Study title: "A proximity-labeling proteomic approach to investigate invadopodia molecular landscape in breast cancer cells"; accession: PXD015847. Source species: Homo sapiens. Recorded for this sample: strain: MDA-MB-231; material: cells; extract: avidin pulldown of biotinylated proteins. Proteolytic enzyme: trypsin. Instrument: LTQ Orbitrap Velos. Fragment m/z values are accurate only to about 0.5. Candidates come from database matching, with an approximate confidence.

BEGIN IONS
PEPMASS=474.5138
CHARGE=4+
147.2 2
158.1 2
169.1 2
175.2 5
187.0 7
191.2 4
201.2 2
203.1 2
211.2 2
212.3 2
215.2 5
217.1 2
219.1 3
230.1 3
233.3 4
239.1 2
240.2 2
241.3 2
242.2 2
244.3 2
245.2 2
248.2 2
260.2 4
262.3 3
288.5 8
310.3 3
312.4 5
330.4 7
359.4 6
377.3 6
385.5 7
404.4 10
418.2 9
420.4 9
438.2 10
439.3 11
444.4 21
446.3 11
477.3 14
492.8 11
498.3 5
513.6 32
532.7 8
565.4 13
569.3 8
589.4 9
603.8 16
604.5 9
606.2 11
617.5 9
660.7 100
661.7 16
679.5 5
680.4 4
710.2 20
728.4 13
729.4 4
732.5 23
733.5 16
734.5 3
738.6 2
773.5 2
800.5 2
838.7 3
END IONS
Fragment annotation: y1 (175.2); a2 (201.2); y11+++ (404.4); y4 (420.4); b4 (444.4); y5 (477.3); b13+++ (492.8); y14+++ (513.6); b10++ (603.8); y11++ (606.2); b11++ (660.7); b12++ (710.2); b13++ (738.6)
Call: LDKSQIH[Carbamidomethyl]DIVLVGGSTR (prob. 0.30); else LDKSQIHD[Carbamidomethyl]IVLVGGSTR (prob. 0.20); else [Carbamidomethyl]-LDKSQIHDIVLVGGSTR (prob. 0.10); else LD[Carbamidomethyl]KSQIHDIVLVGGSTR (prob. 0.05)